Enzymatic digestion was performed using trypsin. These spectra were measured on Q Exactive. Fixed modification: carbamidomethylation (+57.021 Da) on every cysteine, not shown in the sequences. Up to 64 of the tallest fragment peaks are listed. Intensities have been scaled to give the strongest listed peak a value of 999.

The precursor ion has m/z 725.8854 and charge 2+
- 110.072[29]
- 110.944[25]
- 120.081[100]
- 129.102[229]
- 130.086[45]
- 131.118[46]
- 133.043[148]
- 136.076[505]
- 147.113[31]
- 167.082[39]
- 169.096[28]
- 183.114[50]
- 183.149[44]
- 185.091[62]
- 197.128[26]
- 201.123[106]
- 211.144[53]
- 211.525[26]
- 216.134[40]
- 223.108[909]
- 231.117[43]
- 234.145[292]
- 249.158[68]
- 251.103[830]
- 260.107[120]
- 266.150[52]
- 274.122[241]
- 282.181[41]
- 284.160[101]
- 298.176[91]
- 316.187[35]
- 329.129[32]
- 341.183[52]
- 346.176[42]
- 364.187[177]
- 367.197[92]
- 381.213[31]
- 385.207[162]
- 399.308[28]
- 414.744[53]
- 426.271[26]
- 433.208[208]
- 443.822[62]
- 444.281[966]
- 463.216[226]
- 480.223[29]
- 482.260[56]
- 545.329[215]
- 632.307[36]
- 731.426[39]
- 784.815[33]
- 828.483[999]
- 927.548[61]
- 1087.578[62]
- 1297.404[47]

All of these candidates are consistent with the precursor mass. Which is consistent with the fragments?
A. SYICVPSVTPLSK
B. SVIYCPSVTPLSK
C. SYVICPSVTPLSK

Candidate A, SYICVPSVTPLSK.

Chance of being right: 0.99
Ions assigned: y1 = 147.113, y2 = 234.145, y4 = 444.281, y5 = 545.329, y7 = 731.426, y8 = 828.483, y8^2 = 414.744, y9 = 927.548, y10 = 1087.578, b2 = 251.103, b3 = 364.187, y1-18 = 129.102, y1-17 = 130.086, y2-18 = 216.134, y4-18 = 426.271, b3-18 = 346.176, a2 = 223.108, internal PS-18 = 167.082, internal VT-18 = 183.114, internal PL-28 = 183.149, internal PS = 185.091, internal VP = 197.128, internal VT = 201.123, internal PL = 211.144, internal CV = 260.107, internal VPS-18 = 266.150, internal IC = 274.122, internal VPS = 284.160, internal VTP = 298.176, internal PSVT = 385.207, internal PSVTP = 482.260, imm. C(cam) = 133.043, imm. Y = 136.076